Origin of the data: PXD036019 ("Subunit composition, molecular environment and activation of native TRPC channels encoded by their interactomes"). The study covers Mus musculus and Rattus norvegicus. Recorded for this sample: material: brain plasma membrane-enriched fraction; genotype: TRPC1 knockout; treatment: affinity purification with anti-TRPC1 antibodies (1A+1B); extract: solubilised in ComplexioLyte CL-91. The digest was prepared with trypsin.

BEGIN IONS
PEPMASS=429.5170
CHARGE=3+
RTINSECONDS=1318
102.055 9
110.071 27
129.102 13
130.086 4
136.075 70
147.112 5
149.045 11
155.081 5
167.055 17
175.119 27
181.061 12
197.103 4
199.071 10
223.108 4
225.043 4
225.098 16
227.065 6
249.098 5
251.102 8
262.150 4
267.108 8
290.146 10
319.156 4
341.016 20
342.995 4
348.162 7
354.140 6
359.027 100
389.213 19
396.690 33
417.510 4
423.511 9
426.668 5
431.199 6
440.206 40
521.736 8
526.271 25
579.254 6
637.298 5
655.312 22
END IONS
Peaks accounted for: 175.12 y1+ +R, 290.15 y2+ +D, 389.21 y3+ +V, 526.27 y4+ +H, 655.31 y5+ +E, 396.69 y6++ +H, 440.21 y7++ +S, 521.74 y8++ +Y, 348.16 y8+++, 579.25 y9++ +D, 637.30 y5-H2O+, 319.16 y5-H2O++, 431.20 y7-H2O++, 227.07 b2-H2O+, 102.06 a1+, 423.51 precursor-H2O+++, 197.10 internal SH-CO, 223.11 internal YS-CO, 225.10 internal SH, 249.10 internal HE-H2O, 251.10 internal YS, 267.11 internal HE, 354.14 internal SHE, 110.07 immonium H, 136.08 immonium Y
Call: EDYSHEHVDR
Reliability: 99%
PTMs: none
Chemical formula: C53H75N17O21
Cleavages seen: 9 of 9
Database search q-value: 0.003
Measured neutral mass: 1285.529 Da
Residues whose order the peaks leave open: none